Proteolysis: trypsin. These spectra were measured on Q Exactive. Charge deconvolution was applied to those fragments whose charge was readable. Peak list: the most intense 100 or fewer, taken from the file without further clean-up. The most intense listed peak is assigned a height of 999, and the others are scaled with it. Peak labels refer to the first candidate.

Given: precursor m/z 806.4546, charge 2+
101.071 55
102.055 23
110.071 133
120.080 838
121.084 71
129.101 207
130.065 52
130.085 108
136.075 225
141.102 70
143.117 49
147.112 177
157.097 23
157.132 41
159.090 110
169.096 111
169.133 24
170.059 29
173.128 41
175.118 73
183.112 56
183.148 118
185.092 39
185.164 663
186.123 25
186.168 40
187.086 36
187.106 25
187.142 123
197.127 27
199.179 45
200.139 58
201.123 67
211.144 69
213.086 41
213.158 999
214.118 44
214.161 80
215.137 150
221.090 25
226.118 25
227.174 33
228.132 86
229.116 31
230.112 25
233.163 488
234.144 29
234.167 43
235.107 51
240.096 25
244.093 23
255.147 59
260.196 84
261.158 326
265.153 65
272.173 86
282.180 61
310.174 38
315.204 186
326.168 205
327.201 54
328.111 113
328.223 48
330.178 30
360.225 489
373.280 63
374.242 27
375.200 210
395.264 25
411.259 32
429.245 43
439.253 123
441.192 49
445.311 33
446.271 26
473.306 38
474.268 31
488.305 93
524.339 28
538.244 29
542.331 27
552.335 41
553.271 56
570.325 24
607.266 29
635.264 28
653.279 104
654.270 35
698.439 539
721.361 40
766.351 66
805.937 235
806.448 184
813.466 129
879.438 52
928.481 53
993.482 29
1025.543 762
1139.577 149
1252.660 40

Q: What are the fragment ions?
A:
147.112 y1
260.196 y2
373.280 y3
488.305 y4
698.439 y6
813.466 y7
928.481 y8
1025.543 y9
1139.577 y10
1252.660 y11
213.158 b2
360.225 b3
473.306 b4
129.101 y1-H2O
130.085 y1-NH3
570.325 b5-NH3
993.482 b9-H2O
185.164 a2
445.311 a4
806.448 p^2
183.148 int PI-CO
185.092 int PD-CO
199.179 int LL-CO
200.139 int LN-CO
201.123 int ID-CO
211.144 int PI
213.086 int PD
227.174 int LL
228.132 int LN
229.116 int ID
233.163 int IF-CO
261.158 int IF
326.168 int DPI
328.111 int PDD
374.242 int IFL
375.200 int FLN
439.253 int PIDL
441.192 int DDPI
538.244 int PDDPI
552.335 int PIDLL
120.080 imm. F
121.084 imm. F 13C
186.168 a2 13C
214.161 b2 13C
234.167 int IF-CO 13C

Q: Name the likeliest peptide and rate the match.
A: {"VIFLNPDDPIDLLK": "near certain, 99%"}

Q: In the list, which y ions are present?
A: y1, y2, y3, y4, y6, y7, y8, y9, y10 and y11.

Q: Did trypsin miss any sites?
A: Zero missed sites.

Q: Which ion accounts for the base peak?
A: You are looking at b2 at m/z 213.158, which corresponds to the first 2 residues (VI), charge 1+.